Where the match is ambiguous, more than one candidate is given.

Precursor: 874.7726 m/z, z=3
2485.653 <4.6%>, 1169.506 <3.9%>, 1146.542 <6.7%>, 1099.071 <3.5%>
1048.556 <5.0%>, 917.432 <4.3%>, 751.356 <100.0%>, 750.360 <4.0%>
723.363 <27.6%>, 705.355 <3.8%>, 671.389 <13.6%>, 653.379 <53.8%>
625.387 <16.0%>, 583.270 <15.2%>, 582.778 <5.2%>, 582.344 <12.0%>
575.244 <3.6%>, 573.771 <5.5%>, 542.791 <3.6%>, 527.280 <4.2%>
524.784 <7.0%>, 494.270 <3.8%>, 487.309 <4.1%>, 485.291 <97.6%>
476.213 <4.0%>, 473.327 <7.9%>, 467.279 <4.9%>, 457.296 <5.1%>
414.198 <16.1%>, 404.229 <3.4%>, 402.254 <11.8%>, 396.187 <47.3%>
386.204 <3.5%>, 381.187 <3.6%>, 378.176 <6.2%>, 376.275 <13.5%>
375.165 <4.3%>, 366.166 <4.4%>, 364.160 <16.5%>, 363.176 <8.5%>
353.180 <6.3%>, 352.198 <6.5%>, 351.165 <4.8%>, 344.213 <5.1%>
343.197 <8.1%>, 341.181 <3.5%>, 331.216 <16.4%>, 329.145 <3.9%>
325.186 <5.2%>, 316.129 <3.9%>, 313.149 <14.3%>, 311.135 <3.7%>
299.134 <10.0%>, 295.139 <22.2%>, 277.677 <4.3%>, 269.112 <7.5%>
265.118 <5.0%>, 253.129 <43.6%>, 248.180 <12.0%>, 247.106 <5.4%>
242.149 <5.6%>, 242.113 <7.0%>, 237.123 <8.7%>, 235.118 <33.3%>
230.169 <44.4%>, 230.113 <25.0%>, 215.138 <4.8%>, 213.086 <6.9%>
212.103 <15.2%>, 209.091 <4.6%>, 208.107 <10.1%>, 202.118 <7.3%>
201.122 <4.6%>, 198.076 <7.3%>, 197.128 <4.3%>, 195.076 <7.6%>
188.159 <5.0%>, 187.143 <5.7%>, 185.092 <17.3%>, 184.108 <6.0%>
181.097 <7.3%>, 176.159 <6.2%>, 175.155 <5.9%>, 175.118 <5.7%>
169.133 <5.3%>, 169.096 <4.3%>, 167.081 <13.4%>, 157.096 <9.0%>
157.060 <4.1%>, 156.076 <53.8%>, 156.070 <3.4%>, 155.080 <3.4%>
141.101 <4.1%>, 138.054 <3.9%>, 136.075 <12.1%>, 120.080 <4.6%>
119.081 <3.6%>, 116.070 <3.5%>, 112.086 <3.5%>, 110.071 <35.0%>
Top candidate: (tmt)-TAT(ph)PAPSQTLISSATYTQIQPH [90%]
Molecular formula: C109[13C]4H182N28[15N]O40P; Monoisotopic mass: 2621.2941 Da; Precursor mass error: +0.7 ppm; Intensity explained: 69%; Bonds covered: 8 of 21; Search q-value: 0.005; Protein match: Polyhomeotic-like protein 1 (PHC1, P78364); Organism: Homo sapiens; Neutral mass: 2621.296 Da; Residues the ladder does not order: P4-A5, P6-Q18
Peak annotations: 751.356 (b5+), 485.291 (b3-H3PO4+), 156.076 (y1+), 653.379 (b5-H3PO4+), 230.169 (intact tag), 253.129 (y2+), 110.071 (imm(H)), 235.118 (y2-H2O+), 723.363 (a5+), 230.113 (QT internal), 295.139 (PSQ-H2O internal), 185.092 (PS internal), 364.160 (y3-NH3+), 331.216 (b1+), 414.198 (PSQT internal), 212.103 (QT-H2O internal), 583.270 (b3+), 313.149 (PSQ internal), 167.081 (PS-H2O internal), 136.075 (imm(Y)), 582.344 (b4-H3PO4+), 402.254 (b2+), 157.096 (PS-CO internal), 237.123 (TY-CO internal), 363.176 (y3-H2O+), 343.197 (QTL internal), 202.118 (QT-CO internal), 1146.542 (y21++), 353.180 (PAPS internal), 187.143 (TL-CO internal), 242.149 (QI internal), 247.106 (TY-H2O internal), 325.186 (QTL-H2O internal), 265.118 (TY internal), 215.138 (TL internal), 201.122 (IS internal), 366.166 (TYT internal), 197.128 (TL-H2O internal), 917.432 (b7-H2O+), 169.096 (PA internal), 527.280 (PSQTL internal), 141.101 (PA-CO internal), 494.270 (y4+), 381.187 (y3+)

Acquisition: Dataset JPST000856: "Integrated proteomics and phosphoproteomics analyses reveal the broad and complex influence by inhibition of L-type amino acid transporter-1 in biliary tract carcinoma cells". The sample is from Homo sapiens. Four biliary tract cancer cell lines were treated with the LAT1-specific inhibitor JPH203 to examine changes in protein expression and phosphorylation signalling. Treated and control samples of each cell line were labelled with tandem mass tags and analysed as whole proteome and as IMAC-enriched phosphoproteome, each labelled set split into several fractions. Conditions of this sample: strain: KKU-100; material: biliary tract cancer cells; extract: IMAC phosphopeptide enrichment. Protease used: trypsin. Recorded on Q Exactive.